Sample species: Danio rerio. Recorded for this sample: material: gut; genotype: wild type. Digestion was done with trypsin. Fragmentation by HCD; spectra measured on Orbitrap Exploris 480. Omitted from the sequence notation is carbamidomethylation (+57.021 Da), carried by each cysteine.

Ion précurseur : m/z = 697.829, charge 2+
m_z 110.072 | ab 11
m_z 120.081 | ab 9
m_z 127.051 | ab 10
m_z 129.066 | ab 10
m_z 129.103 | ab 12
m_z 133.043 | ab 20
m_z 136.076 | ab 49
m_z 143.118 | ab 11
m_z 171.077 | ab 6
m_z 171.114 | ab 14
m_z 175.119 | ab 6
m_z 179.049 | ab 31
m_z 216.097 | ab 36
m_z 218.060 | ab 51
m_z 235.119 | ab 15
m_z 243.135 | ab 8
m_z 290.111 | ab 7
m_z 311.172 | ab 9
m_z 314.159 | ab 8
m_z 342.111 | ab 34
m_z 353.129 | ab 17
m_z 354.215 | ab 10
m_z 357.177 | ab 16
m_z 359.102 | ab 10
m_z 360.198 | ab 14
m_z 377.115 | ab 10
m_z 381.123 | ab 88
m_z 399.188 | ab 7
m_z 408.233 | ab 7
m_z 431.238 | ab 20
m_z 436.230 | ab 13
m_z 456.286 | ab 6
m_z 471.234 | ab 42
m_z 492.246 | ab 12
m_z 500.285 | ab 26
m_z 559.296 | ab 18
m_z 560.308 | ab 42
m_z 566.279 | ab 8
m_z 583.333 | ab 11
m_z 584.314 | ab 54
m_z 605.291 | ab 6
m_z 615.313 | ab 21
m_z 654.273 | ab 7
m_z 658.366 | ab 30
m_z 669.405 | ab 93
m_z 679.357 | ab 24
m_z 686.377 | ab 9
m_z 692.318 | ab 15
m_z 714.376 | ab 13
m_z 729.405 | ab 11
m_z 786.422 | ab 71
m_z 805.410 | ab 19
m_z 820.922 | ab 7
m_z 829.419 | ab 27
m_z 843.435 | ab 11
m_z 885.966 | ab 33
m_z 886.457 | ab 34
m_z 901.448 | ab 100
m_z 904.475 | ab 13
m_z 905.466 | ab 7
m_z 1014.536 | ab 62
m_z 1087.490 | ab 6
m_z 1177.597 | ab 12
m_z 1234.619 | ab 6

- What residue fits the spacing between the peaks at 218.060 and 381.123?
  Observed 163.063, residue mass 163.063, matched to tyrosine (Y).

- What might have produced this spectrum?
  CGYLDGAVQAGQR [99%]

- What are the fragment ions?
  m/z 175.119: y1
m/z 360.198: y3
m/z 431.238: y4
m/z 559.296: y5
m/z 658.366: y6
m/z 729.405: y7
m/z 786.422: y8
m/z 901.448: y9
m/z 1014.536: y10
m/z 1177.597: y11
m/z 1234.619: y12
m/z 218.060: b2
m/z 381.123: b3
m/z 133.043: a1
m/z 353.129: a3
m/z 129.066: internal-GA
m/z 143.118: internal-AV-CO
m/z 171.114: internal-AV
m/z 357.177: internal-LDGA
m/z 136.076: imm. Y